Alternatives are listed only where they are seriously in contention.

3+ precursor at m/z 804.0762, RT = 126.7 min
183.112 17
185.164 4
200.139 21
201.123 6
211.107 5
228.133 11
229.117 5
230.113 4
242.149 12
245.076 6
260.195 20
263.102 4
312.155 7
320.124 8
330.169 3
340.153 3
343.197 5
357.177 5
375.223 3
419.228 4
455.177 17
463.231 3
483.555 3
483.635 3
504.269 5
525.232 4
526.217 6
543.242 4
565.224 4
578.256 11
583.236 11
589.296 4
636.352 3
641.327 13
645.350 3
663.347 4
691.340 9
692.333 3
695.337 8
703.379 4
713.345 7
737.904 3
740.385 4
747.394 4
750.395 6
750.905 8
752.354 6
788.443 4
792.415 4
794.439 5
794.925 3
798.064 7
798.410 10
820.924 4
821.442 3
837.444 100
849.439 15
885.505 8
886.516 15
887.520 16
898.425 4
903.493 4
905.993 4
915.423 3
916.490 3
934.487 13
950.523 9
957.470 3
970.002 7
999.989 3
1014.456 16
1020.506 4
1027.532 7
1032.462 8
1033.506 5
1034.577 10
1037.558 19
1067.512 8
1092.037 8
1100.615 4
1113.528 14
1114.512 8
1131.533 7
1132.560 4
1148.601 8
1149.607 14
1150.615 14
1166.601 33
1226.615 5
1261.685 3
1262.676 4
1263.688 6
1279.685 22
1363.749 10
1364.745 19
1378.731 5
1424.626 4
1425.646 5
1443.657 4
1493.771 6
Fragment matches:
mz,ion
260.195,y2
375.223,y3
504.269,y4
641.327,y5
740.385,y6
837.444,y7
419.228,y7++
950.523,y8
1037.558,y9
1166.601,y10
1279.685,y11
1378.731,y12
1493.771,y13
747.394,y13++
820.924,y14++
849.439,y15++
905.993,y16++
934.487,y17++
970.002,y18++
1027.532,y19++
1092.037,y20++
228.133,b2
357.177,b3
543.242,b5
713.345,b7
1032.462,b10
1131.533,b11
1132.560,b21++
312.155,y5-H2O++
1148.601,y10-H2O
1261.685,y11-H2O
1262.676,y11-NH3
211.107,b2-NH3
340.153,b3-NH3
455.177,b4-NH3
525.232,b5-H2O
526.217,b5-NH3
583.236,b6-NH3
695.337,b7-H2O
752.354,b8-H2O
1014.456,b10-H2O
1113.528,b11-H2O
1114.512,b11-NH3
1226.615,b12-H2O
1443.657,b14-NH3
1067.512,b20-NH3++
200.139,a2
798.064,p-H2O+++
798.410,p-NH3+++
183.112,internal-SI-H2O
201.123,internal-SI
229.117,internal-VE
242.149,internal-AGL
245.076,internal-ED
263.102,internal-FD
320.124,internal-GFD
463.231,internal-PVHE
578.256,internal-PVHED
691.340,internal-PVHEDI
1263.688,y11-NH3 13C
Sequence: QVEDAGLGFDVIESIPVHEDIK (99%)
Formula: C107H168N26O37
Monoisotopic mass: 2409.2064 Da
Precursor mass error: +0.2 ppm
Intensity explained: 73%
Bonds covered: 20 of 21
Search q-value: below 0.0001
Residues whose order the peaks leave open: Q1-V2

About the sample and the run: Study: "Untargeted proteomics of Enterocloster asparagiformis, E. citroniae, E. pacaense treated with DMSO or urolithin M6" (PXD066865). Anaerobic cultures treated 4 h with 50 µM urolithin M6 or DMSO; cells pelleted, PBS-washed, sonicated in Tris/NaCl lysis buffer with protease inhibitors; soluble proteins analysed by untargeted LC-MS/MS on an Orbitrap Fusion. Conditions of this sample: material: cell lysate; treatment: vehicle (DMSO); time: 4 h. The enzyme used for digestion was trypsin. The mass spectrometer was Orbitrap Fusion.